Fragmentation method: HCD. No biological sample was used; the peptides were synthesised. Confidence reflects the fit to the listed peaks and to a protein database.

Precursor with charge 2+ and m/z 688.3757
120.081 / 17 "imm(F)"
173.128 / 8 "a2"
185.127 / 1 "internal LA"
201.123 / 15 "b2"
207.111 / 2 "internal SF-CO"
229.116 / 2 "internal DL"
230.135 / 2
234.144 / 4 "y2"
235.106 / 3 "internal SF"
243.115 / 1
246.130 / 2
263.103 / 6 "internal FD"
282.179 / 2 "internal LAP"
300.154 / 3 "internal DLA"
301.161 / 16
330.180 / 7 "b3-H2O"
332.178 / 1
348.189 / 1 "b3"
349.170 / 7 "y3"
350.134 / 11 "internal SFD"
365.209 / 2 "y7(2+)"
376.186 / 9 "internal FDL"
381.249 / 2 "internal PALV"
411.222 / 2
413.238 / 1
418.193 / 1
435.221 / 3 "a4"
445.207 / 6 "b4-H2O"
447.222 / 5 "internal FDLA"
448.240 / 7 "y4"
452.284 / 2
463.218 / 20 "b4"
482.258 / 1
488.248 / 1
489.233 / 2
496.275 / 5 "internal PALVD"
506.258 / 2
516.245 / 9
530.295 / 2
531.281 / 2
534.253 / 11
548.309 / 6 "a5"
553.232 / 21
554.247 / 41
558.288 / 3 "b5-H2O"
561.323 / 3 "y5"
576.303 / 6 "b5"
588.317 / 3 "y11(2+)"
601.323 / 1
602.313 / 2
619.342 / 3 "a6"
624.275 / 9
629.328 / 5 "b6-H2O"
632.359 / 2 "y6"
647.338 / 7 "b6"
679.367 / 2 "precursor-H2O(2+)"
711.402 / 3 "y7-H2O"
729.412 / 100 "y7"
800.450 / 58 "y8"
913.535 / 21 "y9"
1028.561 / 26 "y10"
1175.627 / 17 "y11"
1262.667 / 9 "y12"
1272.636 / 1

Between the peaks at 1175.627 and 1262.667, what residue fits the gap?
The gap equals 87.040 and corresponds to serine (S), which has a residue mass of 87.032.

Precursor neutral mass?
It is 1374.737 Da, since (m/z − 1.00728) × 2 gives that value.

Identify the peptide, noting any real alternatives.
LSFDLAPALVDSK [high]

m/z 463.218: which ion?
For m/z 463.218, the assignment is b4: the first 4 residues (LSFD), charge 1+.

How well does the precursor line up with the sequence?
Compared with the calculated m/z (688.3770), the error amounts to -1.9 ppm.

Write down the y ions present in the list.
y2, y3, y4, y5, y6, y7, y8, y9, y10, y11 and y12.

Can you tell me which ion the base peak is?
The ion y7 gives the peak at m/z 729.412; it corresponds to the last 7 residues (PALVDSK), charge 1+.